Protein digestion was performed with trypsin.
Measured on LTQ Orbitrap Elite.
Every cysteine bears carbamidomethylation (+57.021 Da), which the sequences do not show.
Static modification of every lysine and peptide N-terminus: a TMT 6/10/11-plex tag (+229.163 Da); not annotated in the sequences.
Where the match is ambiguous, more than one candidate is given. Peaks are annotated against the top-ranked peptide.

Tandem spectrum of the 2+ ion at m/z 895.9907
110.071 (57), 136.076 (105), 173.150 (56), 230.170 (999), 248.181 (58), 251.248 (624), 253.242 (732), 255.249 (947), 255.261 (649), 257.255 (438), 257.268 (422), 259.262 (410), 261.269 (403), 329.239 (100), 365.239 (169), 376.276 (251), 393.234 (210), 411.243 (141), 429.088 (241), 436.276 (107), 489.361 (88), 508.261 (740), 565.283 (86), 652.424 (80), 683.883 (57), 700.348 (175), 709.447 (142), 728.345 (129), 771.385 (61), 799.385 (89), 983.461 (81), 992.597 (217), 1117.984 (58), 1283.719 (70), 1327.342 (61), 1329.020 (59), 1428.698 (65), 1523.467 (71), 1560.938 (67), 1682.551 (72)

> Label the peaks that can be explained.
- imm. Y, 136.08
- whole tag, 230.17
- a1, 365.24
- y1, 376.28
- b1, 393.23
- y2, 489.36
- b2, 508.26
- b3, 565.28
- y3, 652.42
- a4, 700.35
- y4, 709.45
- b4, 728.35
- a5, 771.39
- b5, 799.39
- b7, 983.46
- y7, 992.60
- y10, 1283.72

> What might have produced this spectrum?
YN[Deamidated]GYAPSVGYLK
Estimated confidence: near certain, 99%

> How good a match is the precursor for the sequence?
Calculated m/z 895.9901 implies an error of +0.7 ppm.

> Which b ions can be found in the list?
b1, b2, b3, b4, b5 and b7.

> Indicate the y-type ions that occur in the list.
y1, y2, y3, y4, y7 and y10.

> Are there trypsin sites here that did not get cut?
There are none.